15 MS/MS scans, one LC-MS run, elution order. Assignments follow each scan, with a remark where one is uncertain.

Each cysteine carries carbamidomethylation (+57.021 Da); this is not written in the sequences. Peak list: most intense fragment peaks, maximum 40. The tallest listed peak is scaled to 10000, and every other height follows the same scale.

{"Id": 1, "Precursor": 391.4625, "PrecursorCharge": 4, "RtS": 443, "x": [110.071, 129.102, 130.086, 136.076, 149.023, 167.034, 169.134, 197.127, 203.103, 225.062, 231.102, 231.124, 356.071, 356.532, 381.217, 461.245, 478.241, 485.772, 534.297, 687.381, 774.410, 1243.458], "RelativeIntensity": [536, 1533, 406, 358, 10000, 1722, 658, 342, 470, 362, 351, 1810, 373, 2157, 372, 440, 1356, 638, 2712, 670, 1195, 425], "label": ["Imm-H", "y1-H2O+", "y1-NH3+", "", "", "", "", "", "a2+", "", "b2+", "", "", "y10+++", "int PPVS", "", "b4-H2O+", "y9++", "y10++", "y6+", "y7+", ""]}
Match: TEKHPPVSPGRTEK (prob. 90%)
PTMs: none
Chemical formula: C67H111N21O22
Measured neutral mass: 1561.821 Da

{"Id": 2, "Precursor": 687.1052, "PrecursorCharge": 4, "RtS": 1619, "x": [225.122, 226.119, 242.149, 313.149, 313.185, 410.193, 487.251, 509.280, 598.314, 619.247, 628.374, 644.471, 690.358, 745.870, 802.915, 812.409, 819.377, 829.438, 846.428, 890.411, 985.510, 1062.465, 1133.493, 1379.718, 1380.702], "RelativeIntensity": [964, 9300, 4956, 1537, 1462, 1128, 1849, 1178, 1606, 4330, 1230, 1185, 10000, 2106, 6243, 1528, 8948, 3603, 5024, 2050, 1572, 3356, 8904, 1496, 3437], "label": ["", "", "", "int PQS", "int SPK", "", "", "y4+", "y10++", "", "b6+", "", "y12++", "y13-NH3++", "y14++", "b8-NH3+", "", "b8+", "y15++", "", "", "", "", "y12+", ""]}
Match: AVKDTLSNPQSPQPSPYNSPKPQHK (prob. 90%)
PTMs: none
Chemical formula: C120H189N35O39
Measured neutral mass: 2744.392 Da

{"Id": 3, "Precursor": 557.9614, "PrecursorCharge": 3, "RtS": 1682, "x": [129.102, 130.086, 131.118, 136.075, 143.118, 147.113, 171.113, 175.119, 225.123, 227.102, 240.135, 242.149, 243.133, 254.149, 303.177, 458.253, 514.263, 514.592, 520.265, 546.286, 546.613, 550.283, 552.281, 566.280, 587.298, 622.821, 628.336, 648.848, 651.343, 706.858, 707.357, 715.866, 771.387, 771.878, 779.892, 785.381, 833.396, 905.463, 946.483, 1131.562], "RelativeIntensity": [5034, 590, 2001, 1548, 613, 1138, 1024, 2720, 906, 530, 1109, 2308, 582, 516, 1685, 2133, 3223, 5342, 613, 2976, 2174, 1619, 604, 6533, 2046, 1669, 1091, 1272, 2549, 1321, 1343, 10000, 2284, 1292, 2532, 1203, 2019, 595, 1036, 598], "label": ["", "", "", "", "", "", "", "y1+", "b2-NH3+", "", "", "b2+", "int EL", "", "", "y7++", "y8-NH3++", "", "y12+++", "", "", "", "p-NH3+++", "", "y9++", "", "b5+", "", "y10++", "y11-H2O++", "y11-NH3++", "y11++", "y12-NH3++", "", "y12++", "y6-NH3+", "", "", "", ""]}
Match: LQEKEELRELNDR (prob. 99%)
PTMs: none
Chemical formula: C69H118N22O26
Measured neutral mass: 1670.862 Da

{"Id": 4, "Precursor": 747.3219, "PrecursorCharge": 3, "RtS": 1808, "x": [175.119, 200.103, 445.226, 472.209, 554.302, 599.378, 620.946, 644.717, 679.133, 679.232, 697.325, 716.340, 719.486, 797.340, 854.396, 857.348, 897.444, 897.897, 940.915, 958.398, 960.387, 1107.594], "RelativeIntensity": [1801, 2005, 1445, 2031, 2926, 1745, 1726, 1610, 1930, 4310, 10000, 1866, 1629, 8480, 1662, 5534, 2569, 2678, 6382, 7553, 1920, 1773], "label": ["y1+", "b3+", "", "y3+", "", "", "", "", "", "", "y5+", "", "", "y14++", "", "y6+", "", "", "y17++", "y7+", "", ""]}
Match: GAACSSLSSSSSSITCPQCHR (prob. 90%)
PTMs: only the fixed ones
Chemical formula: C85H142N30O35S3
Measured neutral mass: 2238.944 Da

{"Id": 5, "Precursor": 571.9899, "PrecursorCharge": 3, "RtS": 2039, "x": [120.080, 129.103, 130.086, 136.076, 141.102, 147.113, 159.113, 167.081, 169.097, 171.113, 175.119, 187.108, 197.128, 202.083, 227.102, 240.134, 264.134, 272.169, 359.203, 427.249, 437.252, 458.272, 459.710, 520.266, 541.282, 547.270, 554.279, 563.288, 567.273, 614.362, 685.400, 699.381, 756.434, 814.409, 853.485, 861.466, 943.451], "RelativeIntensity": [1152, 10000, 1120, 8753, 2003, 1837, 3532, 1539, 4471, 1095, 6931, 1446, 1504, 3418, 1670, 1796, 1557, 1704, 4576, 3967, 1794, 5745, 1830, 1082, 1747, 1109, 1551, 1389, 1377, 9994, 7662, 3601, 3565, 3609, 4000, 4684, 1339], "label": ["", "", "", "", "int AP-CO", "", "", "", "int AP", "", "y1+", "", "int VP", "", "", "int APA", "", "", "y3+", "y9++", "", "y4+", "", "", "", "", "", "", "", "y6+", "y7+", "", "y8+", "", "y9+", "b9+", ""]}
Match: KTTTLSGTAPAAGVVPSR (prob. 90%)
PTMs: none
Chemical formula: C73H128N22O25
Measured neutral mass: 1712.948 Da

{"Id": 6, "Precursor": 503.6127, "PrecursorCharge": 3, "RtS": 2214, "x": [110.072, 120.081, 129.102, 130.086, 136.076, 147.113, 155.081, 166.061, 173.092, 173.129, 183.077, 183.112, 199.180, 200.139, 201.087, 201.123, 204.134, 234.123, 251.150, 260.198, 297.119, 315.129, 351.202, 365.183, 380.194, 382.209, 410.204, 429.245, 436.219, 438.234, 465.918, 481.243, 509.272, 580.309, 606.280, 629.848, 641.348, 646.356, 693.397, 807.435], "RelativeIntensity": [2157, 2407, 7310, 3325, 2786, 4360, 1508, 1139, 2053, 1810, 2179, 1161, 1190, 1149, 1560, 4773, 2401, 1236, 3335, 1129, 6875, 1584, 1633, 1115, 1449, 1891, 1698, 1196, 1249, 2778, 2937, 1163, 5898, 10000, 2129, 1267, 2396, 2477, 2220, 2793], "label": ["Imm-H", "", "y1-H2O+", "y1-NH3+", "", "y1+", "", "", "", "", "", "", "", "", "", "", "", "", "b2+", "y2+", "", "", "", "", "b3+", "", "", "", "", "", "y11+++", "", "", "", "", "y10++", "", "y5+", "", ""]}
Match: LHELNQKWEALK (prob. 90%)
PTMs: none
Chemical formula: C69H109N19O19
Measured neutral mass: 1507.816 Da

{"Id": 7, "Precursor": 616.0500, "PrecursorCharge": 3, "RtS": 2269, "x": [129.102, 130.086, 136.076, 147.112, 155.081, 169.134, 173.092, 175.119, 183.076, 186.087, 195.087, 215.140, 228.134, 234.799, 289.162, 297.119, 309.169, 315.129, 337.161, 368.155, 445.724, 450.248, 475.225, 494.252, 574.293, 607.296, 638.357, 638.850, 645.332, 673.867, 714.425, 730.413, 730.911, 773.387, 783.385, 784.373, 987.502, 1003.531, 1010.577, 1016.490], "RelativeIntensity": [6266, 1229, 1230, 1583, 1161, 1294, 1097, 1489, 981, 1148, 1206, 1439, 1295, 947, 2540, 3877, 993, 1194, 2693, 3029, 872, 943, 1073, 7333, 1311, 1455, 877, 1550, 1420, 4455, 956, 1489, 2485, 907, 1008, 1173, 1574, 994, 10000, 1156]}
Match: none found
Measured neutral mass: 1845.128 Da

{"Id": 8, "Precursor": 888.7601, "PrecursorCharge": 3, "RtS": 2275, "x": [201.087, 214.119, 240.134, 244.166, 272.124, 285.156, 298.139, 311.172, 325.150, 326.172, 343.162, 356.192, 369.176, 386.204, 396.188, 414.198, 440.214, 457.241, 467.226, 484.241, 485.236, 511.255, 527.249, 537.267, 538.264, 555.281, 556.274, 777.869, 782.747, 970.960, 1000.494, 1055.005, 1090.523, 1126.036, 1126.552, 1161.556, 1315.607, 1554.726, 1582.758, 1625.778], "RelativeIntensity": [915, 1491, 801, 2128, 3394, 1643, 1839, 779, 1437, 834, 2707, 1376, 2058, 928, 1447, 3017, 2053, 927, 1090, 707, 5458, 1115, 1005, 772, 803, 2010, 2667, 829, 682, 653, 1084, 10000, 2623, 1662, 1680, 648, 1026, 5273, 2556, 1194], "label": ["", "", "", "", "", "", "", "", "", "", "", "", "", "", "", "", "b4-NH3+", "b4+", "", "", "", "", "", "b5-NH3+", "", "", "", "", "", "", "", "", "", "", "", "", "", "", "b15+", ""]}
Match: TQNLPDGQLDGSINEEQPARDGGPR (prob. 60%) / another sequence or form (prob. 40%)
Measured neutral mass: 2663.258 Da

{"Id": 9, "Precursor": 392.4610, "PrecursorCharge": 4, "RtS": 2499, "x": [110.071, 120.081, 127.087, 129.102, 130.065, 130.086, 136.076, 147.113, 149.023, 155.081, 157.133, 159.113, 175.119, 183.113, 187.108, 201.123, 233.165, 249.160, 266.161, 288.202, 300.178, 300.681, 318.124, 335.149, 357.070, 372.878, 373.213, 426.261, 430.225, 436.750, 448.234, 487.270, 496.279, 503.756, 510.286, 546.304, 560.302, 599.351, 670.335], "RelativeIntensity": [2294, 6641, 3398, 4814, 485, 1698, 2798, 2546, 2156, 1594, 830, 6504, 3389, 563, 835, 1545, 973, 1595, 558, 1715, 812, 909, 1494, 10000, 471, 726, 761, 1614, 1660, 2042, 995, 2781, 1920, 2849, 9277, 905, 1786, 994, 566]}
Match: no reliable match
Measured neutral mass: 1565.815 Da

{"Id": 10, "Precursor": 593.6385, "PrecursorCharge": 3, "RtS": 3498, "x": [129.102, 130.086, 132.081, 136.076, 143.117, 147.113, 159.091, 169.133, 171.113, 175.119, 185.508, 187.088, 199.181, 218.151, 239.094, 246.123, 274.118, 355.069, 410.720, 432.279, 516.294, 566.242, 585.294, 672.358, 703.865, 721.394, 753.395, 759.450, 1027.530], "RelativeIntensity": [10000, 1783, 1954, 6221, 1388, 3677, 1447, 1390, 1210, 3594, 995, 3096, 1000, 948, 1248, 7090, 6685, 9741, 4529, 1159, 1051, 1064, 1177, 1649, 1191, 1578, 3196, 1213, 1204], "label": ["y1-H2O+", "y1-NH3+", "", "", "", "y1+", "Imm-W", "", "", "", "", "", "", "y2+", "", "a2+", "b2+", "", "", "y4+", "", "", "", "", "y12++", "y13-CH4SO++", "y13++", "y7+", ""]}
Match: SWVDKM(ox)QEDLVTLAK (prob. 90%)
PTMs: oxidation on M6
Chemical formula: C78H127N19O26S
Measured neutral mass: 1777.894 Da

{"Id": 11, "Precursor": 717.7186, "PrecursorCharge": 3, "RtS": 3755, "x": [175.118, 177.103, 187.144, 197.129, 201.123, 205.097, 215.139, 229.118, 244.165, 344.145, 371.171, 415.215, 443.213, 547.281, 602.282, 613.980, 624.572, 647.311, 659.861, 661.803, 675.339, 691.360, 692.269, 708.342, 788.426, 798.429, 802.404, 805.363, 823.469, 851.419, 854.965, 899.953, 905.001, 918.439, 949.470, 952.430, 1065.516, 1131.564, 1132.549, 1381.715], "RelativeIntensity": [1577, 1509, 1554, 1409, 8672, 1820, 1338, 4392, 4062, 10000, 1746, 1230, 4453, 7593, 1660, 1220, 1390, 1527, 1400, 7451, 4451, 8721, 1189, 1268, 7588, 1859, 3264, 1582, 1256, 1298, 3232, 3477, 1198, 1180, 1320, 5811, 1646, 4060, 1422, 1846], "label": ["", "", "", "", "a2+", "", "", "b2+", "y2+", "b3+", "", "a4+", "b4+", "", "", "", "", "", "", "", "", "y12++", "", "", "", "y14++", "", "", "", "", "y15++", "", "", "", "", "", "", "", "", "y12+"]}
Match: DLDVITIPSKDVVM(ox)VHEPK (prob. 90%)
PTMs: oxidation on M14
Chemical formula: C95H159N23O31S
Measured neutral mass: 2150.134 Da
Further peaks fit a co-eluting peptide: LPCIFICENNR/2 at m/z 718.34, with 175.118 = y1+, 371.171 = b3+, 805.363 = y6+, 952.430 = y7+, 1065.516 = y8+

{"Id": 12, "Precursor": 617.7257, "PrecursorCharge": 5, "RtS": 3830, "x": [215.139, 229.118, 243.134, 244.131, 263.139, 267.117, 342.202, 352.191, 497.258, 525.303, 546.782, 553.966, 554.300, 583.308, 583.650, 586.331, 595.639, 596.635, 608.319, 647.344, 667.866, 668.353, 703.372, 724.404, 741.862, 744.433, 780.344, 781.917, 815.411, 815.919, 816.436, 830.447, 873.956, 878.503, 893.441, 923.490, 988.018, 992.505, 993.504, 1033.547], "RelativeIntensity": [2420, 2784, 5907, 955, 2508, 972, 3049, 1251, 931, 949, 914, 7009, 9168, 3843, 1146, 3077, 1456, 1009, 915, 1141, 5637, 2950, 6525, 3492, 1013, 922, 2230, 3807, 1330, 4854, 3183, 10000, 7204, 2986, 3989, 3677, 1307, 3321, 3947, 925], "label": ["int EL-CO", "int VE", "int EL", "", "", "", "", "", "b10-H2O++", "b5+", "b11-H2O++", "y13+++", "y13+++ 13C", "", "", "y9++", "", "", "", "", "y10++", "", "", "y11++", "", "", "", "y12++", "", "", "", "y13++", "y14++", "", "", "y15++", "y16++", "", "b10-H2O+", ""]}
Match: AVKPEPTNSSVEVSPDIYQQVRDELKR (prob. 90%)
PTMs: none
Chemical formula: C133H218N38O46
Measured neutral mass: 3083.592 Da

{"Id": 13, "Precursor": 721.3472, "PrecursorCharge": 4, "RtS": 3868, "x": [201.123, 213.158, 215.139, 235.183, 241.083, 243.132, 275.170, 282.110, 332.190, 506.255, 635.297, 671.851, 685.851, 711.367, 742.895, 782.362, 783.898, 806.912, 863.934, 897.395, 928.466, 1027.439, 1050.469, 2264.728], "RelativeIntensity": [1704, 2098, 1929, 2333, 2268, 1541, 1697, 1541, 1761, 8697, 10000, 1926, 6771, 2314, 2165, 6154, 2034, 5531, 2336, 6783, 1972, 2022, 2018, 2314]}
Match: none found
Measured neutral mass: 2881.360 Da

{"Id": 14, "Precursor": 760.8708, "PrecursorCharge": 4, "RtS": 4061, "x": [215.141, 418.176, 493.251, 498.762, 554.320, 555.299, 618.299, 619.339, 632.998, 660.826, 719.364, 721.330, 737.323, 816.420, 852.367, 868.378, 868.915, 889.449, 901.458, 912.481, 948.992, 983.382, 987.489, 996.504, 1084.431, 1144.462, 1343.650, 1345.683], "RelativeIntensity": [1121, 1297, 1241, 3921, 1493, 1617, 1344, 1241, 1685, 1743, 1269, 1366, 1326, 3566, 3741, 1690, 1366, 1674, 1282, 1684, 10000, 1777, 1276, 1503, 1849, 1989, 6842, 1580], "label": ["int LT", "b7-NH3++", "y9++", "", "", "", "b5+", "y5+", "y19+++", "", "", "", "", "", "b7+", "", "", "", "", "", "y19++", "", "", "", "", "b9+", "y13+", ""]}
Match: DRQAFSM(ox)YEPGSALKPFGGPPGDELTTR (prob. 60%) / another sequence or form (prob. 40%)
Measured neutral mass: 3039.454 Da

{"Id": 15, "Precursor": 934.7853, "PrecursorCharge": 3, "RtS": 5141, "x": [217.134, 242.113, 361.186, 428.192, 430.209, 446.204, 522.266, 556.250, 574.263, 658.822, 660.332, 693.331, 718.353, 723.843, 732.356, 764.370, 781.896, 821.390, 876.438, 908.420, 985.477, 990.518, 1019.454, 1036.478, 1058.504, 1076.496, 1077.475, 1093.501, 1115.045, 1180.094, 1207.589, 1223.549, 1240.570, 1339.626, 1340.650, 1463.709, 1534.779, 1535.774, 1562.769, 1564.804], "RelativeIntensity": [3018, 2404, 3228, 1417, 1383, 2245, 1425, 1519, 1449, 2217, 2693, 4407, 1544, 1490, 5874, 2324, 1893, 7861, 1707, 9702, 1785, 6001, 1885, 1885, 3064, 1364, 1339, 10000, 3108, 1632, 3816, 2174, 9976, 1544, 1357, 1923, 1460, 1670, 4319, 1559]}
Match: no peptide assigned
Measured neutral mass: 2801.334 Da

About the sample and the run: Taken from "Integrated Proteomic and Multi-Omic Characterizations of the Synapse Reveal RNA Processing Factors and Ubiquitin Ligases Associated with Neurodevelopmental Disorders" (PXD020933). The study's record names Homo sapiens and Mus musculus. The study maps the composition of the excitatory synapse by proteomics of postsynaptic density (PSD) preparations from human iPSC-derived induced neurons and third-trimester fetal human cortex. It also maps the interactors of the neurodevelopmental disorder proteins CUL3 and DDX3X by immunoprecipitation from adult mouse cortex, with IgG as control. PSD fractionation (sucrose/Triton/deoxycholate) or antibody immunoprecipitation from cortex lysate; SDS-PAGE, gel slices trypsin-digested, peptides extracted, stage-tip desalting; nanoLC (EASY-nLC1200) on Q Exactive Plus Orbitrap. Conditions of this sample: material: fetal cortex; time: third trimester; extract: postsynaptic density fraction. The enzyme used for digestion was trypsin. Precursor fragmentation: HCD.